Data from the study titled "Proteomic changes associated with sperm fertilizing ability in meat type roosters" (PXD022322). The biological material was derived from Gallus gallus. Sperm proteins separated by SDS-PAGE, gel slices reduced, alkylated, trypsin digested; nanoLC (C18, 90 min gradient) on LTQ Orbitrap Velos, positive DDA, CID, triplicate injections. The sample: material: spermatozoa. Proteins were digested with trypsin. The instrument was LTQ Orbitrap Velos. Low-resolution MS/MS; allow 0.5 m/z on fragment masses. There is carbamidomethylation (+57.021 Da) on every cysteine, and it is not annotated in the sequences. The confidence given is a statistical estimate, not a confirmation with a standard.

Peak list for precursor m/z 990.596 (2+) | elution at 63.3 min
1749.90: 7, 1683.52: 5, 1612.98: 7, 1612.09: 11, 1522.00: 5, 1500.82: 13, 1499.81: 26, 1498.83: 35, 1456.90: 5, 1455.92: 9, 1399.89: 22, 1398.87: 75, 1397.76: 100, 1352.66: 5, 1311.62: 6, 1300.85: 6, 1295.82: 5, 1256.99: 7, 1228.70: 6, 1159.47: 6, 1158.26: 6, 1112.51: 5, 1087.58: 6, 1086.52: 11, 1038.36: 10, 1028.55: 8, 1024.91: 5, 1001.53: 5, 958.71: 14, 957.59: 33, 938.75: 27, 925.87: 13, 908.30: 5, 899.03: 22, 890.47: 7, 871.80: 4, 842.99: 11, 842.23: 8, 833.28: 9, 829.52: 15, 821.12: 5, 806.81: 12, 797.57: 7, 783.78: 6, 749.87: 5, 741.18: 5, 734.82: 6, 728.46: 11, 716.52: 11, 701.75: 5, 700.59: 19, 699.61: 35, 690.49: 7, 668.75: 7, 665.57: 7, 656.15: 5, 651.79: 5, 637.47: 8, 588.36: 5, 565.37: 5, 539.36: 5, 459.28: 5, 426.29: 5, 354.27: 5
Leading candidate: ALLALTPTLEKLQEVKGR, very strong, 99%
Modified residues: none; Calculated mass: 1979.1779 Da; Cleavages seen: 12 of 17; Protein: hexokinase (HK3, A0A8V0Y5M6); Position in protein: 162-179; Neutral mass: 1979.177 Da; Residues the ladder does not order: A1-L2, T8-L9, V15-R18
Explained peaks:
1397.76  y12
1398.87  y12 13C
699.61  y12^2
1498.83  y13
957.59  y8
1499.81  y13 13C
899.03  y16^2
829.52  y7
958.71  y8 13C
806.81  y14^2
1612.09  y14
1086.52  y9
716.52  y6
833.28  y15-H2O^2
842.23  y15^2
1612.98  y14 13C
1087.58  y9 13C
1300.85  y11
749.87  y13^2
588.36  y5
565.37  b6-H2O
1522.00  b14
459.28  y4